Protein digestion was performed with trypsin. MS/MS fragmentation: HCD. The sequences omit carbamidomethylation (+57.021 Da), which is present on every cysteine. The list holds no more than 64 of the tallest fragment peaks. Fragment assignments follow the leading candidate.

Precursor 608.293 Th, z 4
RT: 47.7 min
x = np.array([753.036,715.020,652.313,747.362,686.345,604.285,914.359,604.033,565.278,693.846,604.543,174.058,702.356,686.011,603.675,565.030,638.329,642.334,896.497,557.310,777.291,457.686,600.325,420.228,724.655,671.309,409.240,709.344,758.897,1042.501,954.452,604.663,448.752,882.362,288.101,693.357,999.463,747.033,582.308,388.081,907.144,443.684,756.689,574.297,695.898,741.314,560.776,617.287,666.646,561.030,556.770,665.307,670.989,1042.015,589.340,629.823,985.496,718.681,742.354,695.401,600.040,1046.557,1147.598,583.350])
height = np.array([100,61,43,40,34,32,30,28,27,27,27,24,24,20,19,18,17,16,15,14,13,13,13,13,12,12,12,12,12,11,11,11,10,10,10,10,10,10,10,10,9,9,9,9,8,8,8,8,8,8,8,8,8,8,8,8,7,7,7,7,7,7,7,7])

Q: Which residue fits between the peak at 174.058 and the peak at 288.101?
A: Gap 114.043: asparagine (N), residue mass 114.043.

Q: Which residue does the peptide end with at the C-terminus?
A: Residue: lysine (K).

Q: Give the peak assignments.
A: [(174.058, "b1"), (288.101, "b2"), (409.240, "y6(2+)"), (420.228, "y3"), (457.686, "b7(2+)"), (565.030, "y18(4+)"), (565.278, "y18(4+) isotope"), (574.297, "y9(2+)"), (604.033, "precursor-17(4+)"), (604.285, "precursor-17(4+) isotope"), (629.823, "y10-17(2+)"), (638.329, "y10(2+)"), (642.334, "y15(3+)"), (670.989, "b16(3+)"), (686.011, "y16(3+)"), (686.345, "y16(3+) isotope"), (693.357, "y11-18(2+)"), (693.846, "y11-17(2+)"), (702.356, "y11(2+)"), (715.020, "y17(3+)"), (741.314, "b12-17(2+)"), (753.036, "y18(3+)"), (758.897, "y12(2+)"), (777.291, "b6"), (914.359, "b7"), (1046.557, "y8"), (1147.598, "y9")]

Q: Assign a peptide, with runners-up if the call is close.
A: (ac)-MNSMDRHIQQTNDRLQCIK, 99%